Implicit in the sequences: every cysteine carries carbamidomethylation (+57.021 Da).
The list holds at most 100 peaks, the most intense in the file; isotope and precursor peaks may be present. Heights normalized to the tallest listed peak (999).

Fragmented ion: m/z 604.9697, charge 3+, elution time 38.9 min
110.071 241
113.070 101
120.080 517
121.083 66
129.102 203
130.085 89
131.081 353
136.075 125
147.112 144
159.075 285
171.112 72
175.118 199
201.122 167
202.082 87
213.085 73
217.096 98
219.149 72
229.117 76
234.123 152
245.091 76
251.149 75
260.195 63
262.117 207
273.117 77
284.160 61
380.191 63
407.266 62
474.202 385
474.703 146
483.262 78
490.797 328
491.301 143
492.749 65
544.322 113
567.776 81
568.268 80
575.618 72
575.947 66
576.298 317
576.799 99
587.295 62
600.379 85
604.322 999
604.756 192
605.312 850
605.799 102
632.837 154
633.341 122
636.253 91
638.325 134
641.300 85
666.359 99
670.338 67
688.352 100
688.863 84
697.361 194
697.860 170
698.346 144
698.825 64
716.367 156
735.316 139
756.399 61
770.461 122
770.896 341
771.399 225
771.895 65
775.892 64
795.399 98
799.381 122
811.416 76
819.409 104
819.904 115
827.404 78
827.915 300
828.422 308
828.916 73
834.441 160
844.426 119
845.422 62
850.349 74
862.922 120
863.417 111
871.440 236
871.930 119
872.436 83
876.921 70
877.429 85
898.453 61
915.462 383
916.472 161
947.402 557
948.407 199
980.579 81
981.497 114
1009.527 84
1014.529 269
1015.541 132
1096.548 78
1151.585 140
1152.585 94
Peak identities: 110.071: Imm-H, 120.080: Imm-F, 121.083: Imm-F M+1, 129.102: y1-H2O, 130.085: y1-NH3, 131.081: a2, 147.112: y1, 159.075: b2, 171.112: int VA, 202.082: int SN, 234.123: int NF-CO, 251.149: int LH, 260.195: y2, 262.117: int NF, 273.117: b3, 380.191: int ELH, 407.266: y3, 544.322: y4, 567.776: y10-NH3++, 576.298: y10++, 576.799: y10++ M+1, 632.837: y11++, 633.341: y11++ M+1, 688.352: y12-H2O++, 697.361: y12++, 697.860: y12++ M+1, 716.367: y6, 770.896: y13++, 771.399: y13++ M+1, 771.895: y13++ M+2, 799.381: b7, 819.409: y14-NH3++, 819.904: y14-NH3++ M+1, 827.404: y7-NH3, 827.915: y14++, 828.422: y14++ M+1, 844.426: y7, 845.422: y7 M+1, 862.922: y15-NH3++, 863.417: y15-NH3++ M+1, 871.440: y15++, 915.462: y8, 916.472: y8 M+1, 1014.529: y9, 1015.541: y9 M+1, 1151.585: y10, 1152.585: y10 M+1
Best hit: ASNFELHVAQGDHFIK
Conf.: 99%
Modifications: none; Chemical formula: C82H121N23O24; Share of listed intensity explained: 50%; Cleavage: one end was not made by the enzyme

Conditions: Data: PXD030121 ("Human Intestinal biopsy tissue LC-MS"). The sample was prepared from Homo sapiens. Peptides were produced with trypsin as the protease. The peptide ions were fragmented by HCD; the mass spectrometer was Orbitrap Exploris 480.